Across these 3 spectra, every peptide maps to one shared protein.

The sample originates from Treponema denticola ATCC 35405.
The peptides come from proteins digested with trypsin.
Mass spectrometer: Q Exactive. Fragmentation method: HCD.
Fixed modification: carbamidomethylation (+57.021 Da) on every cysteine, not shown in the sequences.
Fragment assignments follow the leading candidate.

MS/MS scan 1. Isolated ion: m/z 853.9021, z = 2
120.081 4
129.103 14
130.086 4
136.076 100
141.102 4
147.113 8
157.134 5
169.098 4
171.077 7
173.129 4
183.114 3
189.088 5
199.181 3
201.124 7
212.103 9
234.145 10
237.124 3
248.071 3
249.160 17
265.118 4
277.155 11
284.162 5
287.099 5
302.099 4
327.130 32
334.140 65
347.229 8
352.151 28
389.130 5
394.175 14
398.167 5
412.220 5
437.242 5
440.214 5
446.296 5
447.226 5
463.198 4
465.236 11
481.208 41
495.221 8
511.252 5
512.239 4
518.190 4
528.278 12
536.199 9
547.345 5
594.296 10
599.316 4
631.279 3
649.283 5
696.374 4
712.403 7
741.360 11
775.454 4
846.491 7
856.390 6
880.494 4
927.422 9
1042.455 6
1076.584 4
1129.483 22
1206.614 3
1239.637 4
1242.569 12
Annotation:
- y1, 147.113
- y2, 234.145
- y3, 394.175
- y4, 481.208
- y5, 594.296
- y6, 741.360
- y7, 856.390
- y8, 927.422
- y9, 1042.455
- y10, 1129.483
- y11, 1242.569
- b2, 189.088
- b3, 352.151
- b4, 465.236
- y1-18, 129.103
- y1-17, 130.086
- y4-18, 463.198
- b2-18, 171.077
- b3-18, 334.140
- b4-18, 447.226
- a4, 437.242
- internal IS-28, 173.129
- internal IS-18, 183.114
- internal IS, 201.124
- internal TY-28, 237.124
- internal SC, 248.071
- internal YL-28, 249.160
- internal TY, 265.118
- internal YL, 277.155
- internal DAD, 302.099
- internal SDAD, 389.130
- imm F, 120.081
- imm Y, 136.076
Putative peptide: STYLISDADFISCSK
Confidence in the match: firm, 99%

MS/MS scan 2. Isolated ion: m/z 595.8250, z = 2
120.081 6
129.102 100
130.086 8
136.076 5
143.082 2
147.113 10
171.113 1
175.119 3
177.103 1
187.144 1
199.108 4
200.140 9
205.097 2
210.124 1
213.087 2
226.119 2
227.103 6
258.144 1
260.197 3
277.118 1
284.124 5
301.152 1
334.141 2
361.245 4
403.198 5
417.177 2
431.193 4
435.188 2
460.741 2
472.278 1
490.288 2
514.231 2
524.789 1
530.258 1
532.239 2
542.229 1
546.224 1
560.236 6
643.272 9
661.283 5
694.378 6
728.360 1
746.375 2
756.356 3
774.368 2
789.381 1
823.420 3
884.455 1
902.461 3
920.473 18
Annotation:
- y1, 147.113
- y2, 260.197
- y3, 361.245
- y4, 490.288
- y6, 694.378
- y7, 823.420
- y8, 920.473
- y8^2+, 460.741
- y9^2+, 524.789
- b2, 143.082
- y1-18, 129.102
- y1-17, 130.086
- y4-18, 472.278
- y8-18, 902.461
- internal PEG, 284.124
- internal EGF, 334.141
- internal PEGF, 431.193
- internal GFET, 435.188
- internal PEGFE, 560.236
- internal PEGFET, 661.283
- imm F, 120.081
Putative peptide: AAKPEGFETIK
Confidence in the match: firm, 99%

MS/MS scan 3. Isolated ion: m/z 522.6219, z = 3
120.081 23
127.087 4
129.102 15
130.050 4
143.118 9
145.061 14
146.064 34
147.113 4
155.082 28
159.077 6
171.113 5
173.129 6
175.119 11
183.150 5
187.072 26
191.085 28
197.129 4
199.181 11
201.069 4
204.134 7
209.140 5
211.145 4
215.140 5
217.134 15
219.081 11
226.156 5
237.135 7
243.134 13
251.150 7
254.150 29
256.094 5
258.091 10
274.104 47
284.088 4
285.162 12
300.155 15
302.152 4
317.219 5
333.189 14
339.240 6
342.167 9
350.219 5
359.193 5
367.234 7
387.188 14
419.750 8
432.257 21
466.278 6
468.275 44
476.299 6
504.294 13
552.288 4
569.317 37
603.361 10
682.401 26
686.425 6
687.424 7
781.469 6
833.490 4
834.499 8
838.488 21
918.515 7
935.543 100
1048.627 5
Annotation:
- y1, 175.119
- y3, 333.189
- y4, 432.257
- y5, 569.317
- y5^2+, 285.162
- y6, 682.401
- y7, 781.469
- y8, 838.488
- y8^2+, 419.750
- y9, 935.543
- y9^2+, 468.275
- y10, 1048.627
- b2, 219.081
- y5-17, 552.288
- y9-17, 918.515
- b2-18, 201.069
- b3-18, 258.091
- a2, 191.085
- internal PG-28, 127.087
- internal SG, 145.061
- internal PG, 155.082
- internal SA, 159.077
- internal LP-28, 183.150
- internal GE, 187.072
- internal HV-28, 209.140
- internal LP, 211.145
- internal EL-28, 215.140
- internal HV, 237.135
- internal EL, 243.134
- internal LH, 251.150
- internal PGV, 254.150
- internal SGE-18, 256.094
- internal SGE, 274.104
- internal GEL, 300.155
- internal VLH, 350.219
- internal LPGV, 367.234
- internal SGEL, 387.188
- internal PGVLH, 504.294
- internal PGVLHV, 603.361
Putative peptide: MSGELLPGVLHVSAR
Confidence in the match: firm, 99%

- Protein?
  Pyruvate-ferredoxin oxidoreductase (TDE_2198, Q73KL9).

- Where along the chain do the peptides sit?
  MSGELLPGVLHVSAR (100-114), STYLISDADFISCSK (476-490), AAKPEGFETIK (715-725).

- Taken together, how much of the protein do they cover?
  Coverage = 41/1201 residues = 3%.